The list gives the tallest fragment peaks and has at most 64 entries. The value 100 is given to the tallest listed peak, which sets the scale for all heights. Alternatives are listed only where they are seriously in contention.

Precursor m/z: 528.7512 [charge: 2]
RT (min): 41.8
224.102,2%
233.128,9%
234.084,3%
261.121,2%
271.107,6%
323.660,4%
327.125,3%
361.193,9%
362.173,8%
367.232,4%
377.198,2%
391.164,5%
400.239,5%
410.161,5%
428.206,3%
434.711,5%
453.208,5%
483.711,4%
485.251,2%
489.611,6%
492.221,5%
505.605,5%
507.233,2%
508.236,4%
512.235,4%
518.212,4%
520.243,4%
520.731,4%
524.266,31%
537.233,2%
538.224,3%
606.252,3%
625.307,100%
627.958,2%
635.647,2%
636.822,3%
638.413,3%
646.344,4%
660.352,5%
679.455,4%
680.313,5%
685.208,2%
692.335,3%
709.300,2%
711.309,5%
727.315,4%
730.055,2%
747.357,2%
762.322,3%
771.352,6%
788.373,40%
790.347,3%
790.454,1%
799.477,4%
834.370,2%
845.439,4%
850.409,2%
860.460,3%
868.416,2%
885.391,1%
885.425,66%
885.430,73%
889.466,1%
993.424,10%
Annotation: y4 = 625.307 | y6 = 885.425 | y5 = 788.373 | y3 = 524.266 | PY-CO internal = 233.128 | y2 = 361.193 | PYT internal = 362.173 | y5-NH3 = 771.352 | PYTYW internal = 711.309 | prec-NH3++ = 520.243 | PY internal = 261.121 | y3-NH3 = 507.233
Peptide: GNPYTYWR 99%
Elemental formula: C50H65N13O13
Monoisotopic mass: 1055.4825 Da
Share of listed intensity explained: 53%
Bonds covered: 5 of 7
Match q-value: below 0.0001

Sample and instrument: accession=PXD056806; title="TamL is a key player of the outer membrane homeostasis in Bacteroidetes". Organism(s): Flavobacterium johnsoniae. The proteins underwent trypsin digestion. For these measurements the instrument was timsTOF Pro.